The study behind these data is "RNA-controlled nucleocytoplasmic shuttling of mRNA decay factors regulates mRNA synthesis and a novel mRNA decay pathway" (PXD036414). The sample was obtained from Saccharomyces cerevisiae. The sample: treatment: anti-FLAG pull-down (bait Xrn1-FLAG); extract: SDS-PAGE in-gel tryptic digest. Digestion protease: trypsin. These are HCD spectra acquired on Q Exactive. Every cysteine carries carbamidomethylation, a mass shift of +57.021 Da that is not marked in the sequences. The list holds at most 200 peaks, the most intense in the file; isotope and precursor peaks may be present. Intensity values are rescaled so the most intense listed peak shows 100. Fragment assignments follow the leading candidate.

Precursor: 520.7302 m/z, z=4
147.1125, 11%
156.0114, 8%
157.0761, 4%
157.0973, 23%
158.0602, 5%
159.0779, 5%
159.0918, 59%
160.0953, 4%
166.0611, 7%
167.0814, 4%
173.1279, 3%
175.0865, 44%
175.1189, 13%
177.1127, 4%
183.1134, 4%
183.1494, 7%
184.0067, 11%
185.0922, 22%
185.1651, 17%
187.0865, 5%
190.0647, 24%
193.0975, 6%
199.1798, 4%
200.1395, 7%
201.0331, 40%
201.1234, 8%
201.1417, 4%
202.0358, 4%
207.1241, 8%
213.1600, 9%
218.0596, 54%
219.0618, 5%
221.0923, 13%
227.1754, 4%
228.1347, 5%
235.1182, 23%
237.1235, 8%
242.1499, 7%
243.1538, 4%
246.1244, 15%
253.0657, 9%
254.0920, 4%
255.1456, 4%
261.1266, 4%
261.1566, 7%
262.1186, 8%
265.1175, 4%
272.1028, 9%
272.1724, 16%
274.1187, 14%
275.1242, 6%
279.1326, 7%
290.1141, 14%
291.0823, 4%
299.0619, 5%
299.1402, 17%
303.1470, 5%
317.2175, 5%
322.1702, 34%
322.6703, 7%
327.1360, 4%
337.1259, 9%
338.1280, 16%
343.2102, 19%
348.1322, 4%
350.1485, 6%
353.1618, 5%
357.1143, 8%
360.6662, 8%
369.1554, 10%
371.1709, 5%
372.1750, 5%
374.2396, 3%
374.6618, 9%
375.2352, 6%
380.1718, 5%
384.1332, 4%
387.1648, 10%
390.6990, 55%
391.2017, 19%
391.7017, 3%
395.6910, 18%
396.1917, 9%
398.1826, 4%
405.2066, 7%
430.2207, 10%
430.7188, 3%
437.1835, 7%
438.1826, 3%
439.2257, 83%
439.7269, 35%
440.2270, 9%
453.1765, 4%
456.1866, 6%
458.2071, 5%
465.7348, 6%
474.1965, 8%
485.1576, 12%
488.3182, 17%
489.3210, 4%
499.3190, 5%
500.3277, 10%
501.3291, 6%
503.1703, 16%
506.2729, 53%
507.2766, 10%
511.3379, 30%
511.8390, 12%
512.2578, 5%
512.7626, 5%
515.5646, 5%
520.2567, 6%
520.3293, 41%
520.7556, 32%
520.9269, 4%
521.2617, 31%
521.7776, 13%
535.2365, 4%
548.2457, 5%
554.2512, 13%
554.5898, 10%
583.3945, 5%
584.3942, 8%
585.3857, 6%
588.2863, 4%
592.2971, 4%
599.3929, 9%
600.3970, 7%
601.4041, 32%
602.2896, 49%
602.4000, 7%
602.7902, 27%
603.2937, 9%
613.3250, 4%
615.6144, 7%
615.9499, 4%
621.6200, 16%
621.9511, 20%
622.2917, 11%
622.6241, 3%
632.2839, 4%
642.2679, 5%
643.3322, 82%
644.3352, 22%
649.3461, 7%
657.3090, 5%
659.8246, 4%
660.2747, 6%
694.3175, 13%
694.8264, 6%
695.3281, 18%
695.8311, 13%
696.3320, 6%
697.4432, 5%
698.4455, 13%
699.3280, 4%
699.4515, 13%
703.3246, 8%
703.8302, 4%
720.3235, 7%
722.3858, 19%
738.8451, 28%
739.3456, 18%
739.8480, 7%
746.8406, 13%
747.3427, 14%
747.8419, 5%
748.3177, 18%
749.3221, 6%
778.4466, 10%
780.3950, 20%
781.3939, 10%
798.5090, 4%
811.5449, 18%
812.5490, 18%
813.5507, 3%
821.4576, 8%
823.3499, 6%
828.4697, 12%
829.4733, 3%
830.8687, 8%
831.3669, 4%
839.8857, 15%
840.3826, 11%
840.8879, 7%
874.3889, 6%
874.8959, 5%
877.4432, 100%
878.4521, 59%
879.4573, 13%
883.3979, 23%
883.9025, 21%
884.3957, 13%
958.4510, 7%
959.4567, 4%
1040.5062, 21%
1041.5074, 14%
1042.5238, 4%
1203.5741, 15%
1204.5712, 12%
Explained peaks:
y7+	877.4432
y7++	439.2257
y5+	643.3322
Imm-W	159.0918
y7+ M+1	878.4521
y6++	390.6990
b2+	218.0596
y4+	506.2729
y9++	602.2896
y7++ M+1	439.7269
y5++	322.1702
y11++	738.8451
y9++ M+1	602.7902
a2+	190.0647
y13++	883.3979
internal PS-CO	157.0973
internal PH	235.1182
internal PS	185.0922
y5+ M+1	644.3352
y8+	1040.5062
y13++ M+1	883.9025
y6+	780.3950
y14+++ M+1	621.9511
y3+	343.2102
y6++ M+1	391.2017
y11++ M+1	739.3456
y10++	695.3281
internal YY-CO	299.1402
y2+	272.1724
y14+++	621.6200
y12++	839.8857
y9+	1203.5741
internal SW-CO	246.1244
internal SW(+15.99)	290.1141
y8+ M+1	1041.5074
internal SW	274.1187
y10++ M+1	695.8311
y7+ M+2	879.4573
y1+	175.1189
y9+ M+1	1204.5712
y12++ M+1	840.3826
y6+ M+1	781.3939
y4+ M+1	507.2766
internal PSW(+15.99)-H2O	369.1554
internal PSW(+15.99)	387.1648
y9++ M+2	603.2937
y7++ M+2	440.2270
internal SW(+15.99)-H2O	272.1028
internal PH-CO	207.1241
internal PSW(+15.99)S	474.1965
internal SW(+15.99)-CO	262.1186
y5++ M+1	322.6703
internal SWY	437.1835
y11++ M+2	739.8480
y12++ M+2	840.8879
internal HH	275.1242
internal WY	350.1485
y10++ M+2	696.3320
y13-H2O++	874.3889
internal PSW(+15.99)SW	660.2747
b2+ M+1	219.0618
y13-H2O++ M+1	874.8959
y2-NH3+	255.1456
Imm-W M+1	160.0953
internal YY	327.1360
internal PS-H2O	167.0814
b4-H2O+	384.1332
internal YPH	398.1826
internal SWY M+1	438.1826
y6++ M+2	391.7017
Call: GCPSW(+15.99)SWYYPHHYAPR
Estimated probability: 50%
Other candidates: GCPSWSW(+15.99)YYPHHYAPR (confidence 25%)
The fragments leave the site open.